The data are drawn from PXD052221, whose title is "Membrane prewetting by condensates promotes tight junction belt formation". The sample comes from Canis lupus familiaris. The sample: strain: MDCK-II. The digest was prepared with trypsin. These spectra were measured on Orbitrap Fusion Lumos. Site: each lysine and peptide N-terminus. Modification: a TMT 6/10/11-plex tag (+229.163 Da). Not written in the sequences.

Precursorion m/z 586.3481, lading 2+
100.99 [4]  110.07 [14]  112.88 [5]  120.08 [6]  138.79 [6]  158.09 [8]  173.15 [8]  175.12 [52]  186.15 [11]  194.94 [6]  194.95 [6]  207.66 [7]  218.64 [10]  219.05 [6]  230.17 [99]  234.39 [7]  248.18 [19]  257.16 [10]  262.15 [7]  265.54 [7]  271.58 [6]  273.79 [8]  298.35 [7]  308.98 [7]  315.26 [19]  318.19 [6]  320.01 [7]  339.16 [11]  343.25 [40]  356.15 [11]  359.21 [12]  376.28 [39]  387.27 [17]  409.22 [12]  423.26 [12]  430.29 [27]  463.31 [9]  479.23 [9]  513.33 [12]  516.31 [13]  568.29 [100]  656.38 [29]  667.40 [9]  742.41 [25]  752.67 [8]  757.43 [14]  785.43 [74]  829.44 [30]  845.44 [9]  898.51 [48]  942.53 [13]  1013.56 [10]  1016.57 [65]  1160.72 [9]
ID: LSPEELVR
Confidence: 0.99
Alternative assignments: -
Mods: only the fixed ones | Chemical formula: C49[13C]4H91N12[15N]O16 | Monoisotopic mass: 1170.6811 Da | Explained intensity: 50% | Bonds covered: 6 of 7 | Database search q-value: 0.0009 | Protein's organism: Canis lupus | Observed mass: 1170.682 Da
Peaks accounted for: 230.17 -> whole tag | 785.43 -> b5+ | 175.12 -> y1+ | 898.51 -> b6+ | 343.25 -> b1+ | 829.44 -> y7+ | 656.38 -> b4+ | 430.29 -> b2+ | 742.41 -> y6+ | 315.26 -> a1+ | 387.27 -> y3+ | 757.43 -> a5+ | 516.31 -> y4+ | 356.15 -> int PEE | 257.16 -> y2-NH3+ | 158.09 -> y1-NH3+